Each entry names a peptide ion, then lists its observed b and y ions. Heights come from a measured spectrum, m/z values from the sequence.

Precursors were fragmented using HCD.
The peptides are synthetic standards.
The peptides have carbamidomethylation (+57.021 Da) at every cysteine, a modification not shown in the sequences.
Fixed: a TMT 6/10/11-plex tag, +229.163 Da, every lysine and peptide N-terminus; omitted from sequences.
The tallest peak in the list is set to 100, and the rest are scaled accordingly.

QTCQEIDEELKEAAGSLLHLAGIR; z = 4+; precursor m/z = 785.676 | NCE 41
175.119 [44] <y1>; 288.203 [5] <y2>; 333.706 [34] <y6(2+)>; 345.224 [15] <y3>; 358.229 [30] <b1>; 416.262 [56] <y4>; 459.276 [49] <b2>; 529.346 [82] <y5>;
619.307 [55] <b3>; 666.405 [90] <y6>; 747.366 [51] <b4>; 779.489 [28] <y7>; 833.004 [15] <y14(2+)>; 876.408 [100] <b5>; 889.546 [18] <y15(2+)>; 892.573 [6] <y8>;
916.977 [10] <b11(2+)>; 954.067 [12] <y16(2+)>; 979.605 [12] <y9>; 981.498 [18] <b12(2+)>; 989.492 [15] <b6>; 1017.017 [22] <b13(2+)>; 1018.589 [13] <y17(2+)>; 1036.626 [27] <y10>;
1052.535 [13] <b14(2+)>; 1076.102 [19] <y18(2+)>; 1081.046 [9] <b15(2+)>; 1107.663 [24] <y11>; 1124.562 [25] <b16(2+)>; 1132.644 [9] <y19(2+)>; 1178.700 [13] <y12>; 1233.562 [8] <b8>;
1237.646 [7] <b18(2+)>; 1307.743 [15] <y13>

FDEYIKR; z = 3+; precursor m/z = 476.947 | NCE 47
175.119 [100] <y1>; 266.692 [3] <y2(2+)>; 323.234 [3] <y3(2+)>; 377.239 [24] <b1>; 404.766 [11] <y4(2+)>; 469.287 [9] <y5(2+)>; 492.266 [97] <b2>; 526.801 [3] <y6(2+)>;
532.377 [3] <y2>; 621.308 [59] <b3>; 645.461 [2] <y3>; 784.371 [16] <b4>; 897.456 [3] <b5>; 937.567 [1] <y5>; 1052.594 [1] <y6>

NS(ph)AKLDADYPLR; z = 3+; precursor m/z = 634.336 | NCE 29
175.119 [27] <y1>; 288.203 [2] <y2>; 344.213 [5] <b1>; 385.256 [7] <y3>; 470.257 [14] <b4(2+)>; 511.211 [8] <b2>; 526.799 [7] <b5(2+)>; 548.319 [100] <y4>;
584.312 [35] <b6(2+)>; 619.831 [5] <b7(2+)>; 660.380 [7] <y9(2+)>; 663.346 [3] <y5>; 677.344 [78] <b8(2+)>; 695.898 [35] <y10(2+)>; 734.383 [24] <y6>; 758.876 [12] <b9(2+)>;
849.410 [4] <y7>; 863.945 [10] <b11(2+)>; 962.494 [4] <y8>

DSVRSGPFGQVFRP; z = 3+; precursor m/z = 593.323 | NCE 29
116.071 [42] <y1>; 272.172 [6] <y2>; 344.203 [64] <b4(2+)>; 345.197 [52] <b1>; 387.719 [19] <b5(2+)>; 416.230 [19] <b6(2+)>; 419.240 [16] <y3>; 432.229 [13] <b2>;
474.259 [29] <y8(2+)>; 518.309 [19] <y4>; 531.298 [23] <b3>; 538.290 [23] <b8(2+)>; 566.801 [23] <b9(2+)>; 630.830 [74] <b10(2+)>; 646.367 [19] <y5>; 673.870 [13] <y12(2+)>;
680.365 [100] <b11(2+)>; 703.389 [48] <y6>; 717.386 [74] <y13(2+)>; 753.899 [52] <b12(2+)>; 850.457 [16] <y7>; 947.510 [16] <y8>; 1004.531 [10] <y9>; 1091.563 [16] <y10>

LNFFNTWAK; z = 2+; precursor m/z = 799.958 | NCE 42
343.254 [86] <b1>; 376.276 [88] <y1>; 447.313 [72] <y2>; 457.297 [100] <b2>; 604.366 [44] <b3>; 633.392 [33] <y3>; 734.440 [19] <y4>; 751.434 [21] <b4>;
848.483 [17] <y5>; 865.477 [29] <b5>; 966.525 [15] <b6>; 995.551 [10] <y6>; 1142.620 [4] <y7>; 1152.604 [5] <b7>; 1223.641 [3] <b8>; 1256.662 [4] <y8>

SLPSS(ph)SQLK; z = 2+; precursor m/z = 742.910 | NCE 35
317.202 [81] <b1>; 376.276 [60] <y1>; 430.286 [100] <b2>; 489.360 [22] <y2>; 527.339 [5] <b3>; 528.270 [3] <y7(2+)>; 584.812 [3] <y8(2+)>; 614.371 [7] <b4>;
617.418 [8] <y3>; 704.450 [27] <y4>; 1055.534 [6] <y7>

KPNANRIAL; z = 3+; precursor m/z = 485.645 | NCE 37
132.102 [20] <y1>; 203.139 [16] <y2>; 294.218 [92] <b1(2+)>; 399.766 [26] <b3(2+)>; 434.754 [4] <y8(2+)>; 435.284 [25] <b4(2+)>; 492.306 [24] <b5(2+)>; 570.356 [5] <b6(2+)>;
586.367 [4] <y5>; 587.428 [12] <b1>; 657.404 [11] <y6>; 771.447 [10] <y7>; 868.500 [100] <y8>

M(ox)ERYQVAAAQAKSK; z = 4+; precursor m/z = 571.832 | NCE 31
331.678 [23] <b3(2+)>; 340.559 [3] <y5(3+)>; 364.238 [2] <y6(3+)>; 376.276 [11] <y1>; 410.786 [12] <y3(2+)>; 411.596 [4] <y8(3+)>; 413.210 [8] <b4(2+)>; 446.305 [22] <y4(2+)>;
463.308 [14] <y2>; 477.239 [34] <b5(2+)>; 510.334 [31] <y5(2+)>; 526.773 [28] <b6(2+)>; 545.853 [53] <y6(2+)>; 562.292 [30] <b7(2+)>; 581.371 [88] <y7(2+)>; 597.811 [19] <b8(2+)>;
608.006 [6] <b12(3+)>; 616.890 [100] <y8(2+)>; 633.329 [11] <b9(2+)>; 666.424 [43] <y9(2+)>; 697.358 [4] <b10(2+)>; 730.453 [9] <y10(2+)>; 811.985 [15] <y11(2+)>

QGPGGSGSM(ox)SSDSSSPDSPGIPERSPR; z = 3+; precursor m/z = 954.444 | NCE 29
175.119 [2] <y1>; 258.156 [9] <y4(2+)>; 272.172 [3] <y2>; 358.229 [12] <b1>; 359.204 [2] <y3>; 371.204 [4] <y6(2+)>; 415.250 [6] <b2>; 427.746 [1] <y7(2+)>;
504.783 [9] <y9(2+)>; 515.305 [3] <y4>; 548.299 [100] <y10(2+)>; 569.324 [1] <b4>; 626.346 [2] <b5>; 654.339 [5] <y12(2+)>; 697.855 [3] <y13(2+)>; 713.378 [2] <b6>;
741.400 [3] <y6>; 770.399 [2] <b7>; 784.887 [42] <y15(2+)>; 857.431 [3] <b8>; 885.916 [2] <y17(2+)>; 929.432 [2] <y18(2+)>; 1004.467 [2] <b9>; 1008.559 [1] <y9>;
1091.499 [1] <b10>; 1095.591 [6] <y10>; 1178.531 [1] <b11>; 1224.041 [2] <y25(2+)>; 1252.551 [6] <y26(2+)>; 1293.558 [9] <b12>; 1344.106 [1] <b26(2+)>; 1554.654 [2] <b15>;
1568.766 [2] <y15>; 1766.734 [8] <b17>

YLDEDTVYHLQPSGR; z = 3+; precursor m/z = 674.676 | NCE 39
175.119 [46] <y1>; 232.140 [5] <y2>; 319.172 [3] <y3>; 393.234 [23] <b1>; 397.717 [17] <y7(2+)>; 416.225 [87] <y4>; 479.249 [4] <y8(2+)>; 506.318 [16] <b2>;
544.284 [47] <y5>; 579.307 [4] <y10(2+)>; 621.345 [42] <b3>; 657.368 [100] <y6>; 683.330 [7] <b9(2+)>; 739.872 [4] <b10(2+)>; 750.387 [18] <b4>; 794.427 [52] <y7>;
865.414 [68] <b5>; 957.490 [37] <y8>; 966.462 [53] <b6>; 1056.558 [3] <y9>; 1065.530 [37] <b7>; 1228.594 [28] <b8>

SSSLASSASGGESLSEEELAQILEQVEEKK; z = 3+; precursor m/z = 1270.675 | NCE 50
317.202 [26] <b1>; 376.276 [21] <y1>; 404.234 [35] <b2>; 491.266 [90] <b3>; 604.350 [100] <b4>; 674.398 [6] <y7(2+)>; 675.387 [96] <b5>; 733.534 [10] <y2>;
762.419 [52] <b6>; 849.452 [47] <b7>; 862.576 [7] <y3>; 920.489 [30] <b8>; 1007.521 [25] <b9>; 1064.542 [12] <b10>; 1121.564 [15] <b11>; 1250.606 [14] <b12>;
1337.638 [5] <b13>

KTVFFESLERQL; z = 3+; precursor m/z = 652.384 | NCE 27
394.276 [100] <b3(2+)>; 467.810 [50] <b4(2+)>; 541.344 [25] <b5(2+)>; 605.865 [50] <b6(2+)>; 649.381 [25] <b7(2+)>; 770.445 [25] <b9(2+)>